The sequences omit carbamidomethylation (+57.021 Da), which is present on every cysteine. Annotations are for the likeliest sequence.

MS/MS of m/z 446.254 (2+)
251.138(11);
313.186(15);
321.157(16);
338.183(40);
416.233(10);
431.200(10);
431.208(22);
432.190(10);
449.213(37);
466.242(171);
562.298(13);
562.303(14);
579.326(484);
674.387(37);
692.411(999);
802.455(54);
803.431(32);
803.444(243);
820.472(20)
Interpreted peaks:
338.183,y2+ +YR
466.242,y3+ +Q
579.326,y4+ +L
692.411,y5+ +L
820.472,y6+ +Q
313.186,b3+ +AQL
321.157,y2-NH3+
449.213,y3-NH3+
562.298,y4-NH3+
803.444,y6-NH3+
Suggested sequence: AQLLQYR
ID confidence: almost certain
Could also be: nothing close
Mods: none | Chemical formula: C40H66N12O11 | Calculated mass: 890.4974 Da | Bond coverage: 5 of 6 | Neutral mass: 890.493 Da | Termini: one end was not made by the enzyme | Order taken from the database: Y6-R7

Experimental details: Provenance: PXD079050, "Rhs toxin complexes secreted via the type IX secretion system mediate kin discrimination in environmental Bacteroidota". The sample comes from Chryseobacterium nematophagum. Protein cleavage by trypsin. These spectra were measured on timsTOF HT.